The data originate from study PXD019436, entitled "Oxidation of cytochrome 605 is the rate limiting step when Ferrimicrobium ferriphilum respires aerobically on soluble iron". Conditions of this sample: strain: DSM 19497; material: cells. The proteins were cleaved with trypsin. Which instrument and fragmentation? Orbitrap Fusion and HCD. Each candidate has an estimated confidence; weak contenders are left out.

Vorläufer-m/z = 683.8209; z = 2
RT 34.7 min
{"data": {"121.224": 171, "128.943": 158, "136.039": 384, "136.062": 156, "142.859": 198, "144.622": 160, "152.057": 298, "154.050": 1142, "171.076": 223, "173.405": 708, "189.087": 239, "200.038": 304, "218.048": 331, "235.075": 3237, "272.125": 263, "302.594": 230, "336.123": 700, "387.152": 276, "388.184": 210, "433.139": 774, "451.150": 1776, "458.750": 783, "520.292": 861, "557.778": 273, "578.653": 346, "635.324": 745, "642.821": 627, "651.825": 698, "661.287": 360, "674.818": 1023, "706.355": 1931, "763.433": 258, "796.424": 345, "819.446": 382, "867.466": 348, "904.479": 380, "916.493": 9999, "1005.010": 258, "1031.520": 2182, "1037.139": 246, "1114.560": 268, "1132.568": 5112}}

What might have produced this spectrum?
SM(+15.99)TDPIADMLTR
Assignment confidence: confident
Competing matches: n/a

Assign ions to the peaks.
520.292 y4+
635.324 y5+
706.355 y6+
819.446 y7+
916.493 y8+
458.750 y8++
1031.520 y9+
1132.568 y10+
235.075 b2+
336.123 b3+
451.150 b4+
661.287 b6+
1114.560 y10-H2O+
557.778 y10-H2O++
171.076 b2-CH4SO+
272.125 b3-CH4SO+
387.152 b4-CH4SO+
433.139 b4-H2O+
651.825 parent-CH4SO++
674.818 parent-H2O++